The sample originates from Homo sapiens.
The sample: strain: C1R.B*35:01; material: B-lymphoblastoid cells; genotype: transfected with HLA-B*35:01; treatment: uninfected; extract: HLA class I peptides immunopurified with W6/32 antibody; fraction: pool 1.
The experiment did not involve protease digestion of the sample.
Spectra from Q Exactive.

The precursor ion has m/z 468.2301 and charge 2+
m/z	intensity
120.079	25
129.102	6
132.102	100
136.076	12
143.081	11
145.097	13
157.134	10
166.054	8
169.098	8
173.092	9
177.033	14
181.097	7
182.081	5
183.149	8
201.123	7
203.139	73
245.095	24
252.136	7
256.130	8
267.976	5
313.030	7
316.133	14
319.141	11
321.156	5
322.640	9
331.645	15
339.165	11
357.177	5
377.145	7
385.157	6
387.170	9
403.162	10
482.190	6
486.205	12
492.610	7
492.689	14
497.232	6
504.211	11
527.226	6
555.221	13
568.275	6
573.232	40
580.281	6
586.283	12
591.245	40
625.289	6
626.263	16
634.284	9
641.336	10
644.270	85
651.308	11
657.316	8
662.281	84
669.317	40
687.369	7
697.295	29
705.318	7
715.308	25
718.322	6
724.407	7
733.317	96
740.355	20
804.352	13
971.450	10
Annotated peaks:
- 132.102: y1 +L
- 203.139: y2 +A
- 245.095: b2 +M[Oxidation]P
- 316.133: b3 +A
- 403.162: b4 +S
- 504.211: b5 +T
- 591.245: b6 +S
- 662.281: b7 +A
- 733.317: b8 +A
- 804.352: b9 +A
- 181.097: b2-CH4SO
- 252.136: b3-CH4SO
- 339.165: b4-CH4SO
- 385.157: b4-H2O
- 486.205: b5-H2O
- 573.232: b6-H2O
- 644.270: b7-H2O
- 669.317: b8-CH4SO
- 715.308: b8-H2O
- 740.355: b9-CH4SO
- 634.284: a7
- 143.081: int. AA
- 169.098: int. PA
- 256.130: int. PAS
- 357.177: int. PAST
First choice: M[Oxidation]PASTSAAAL (95%)
Modified residues: oxidation on M1 | Molecular formula: C38H66N10O15S | Precursor error: +2.8 ppm | Matched intensity: 67% | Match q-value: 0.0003 | Source protein: Nuclear pore complex protein Nup155 (NUP155, O75694) | Protein positions: 10-19 | Observed mass: 934.446 Da | Residues the ladder does not order: M1-P2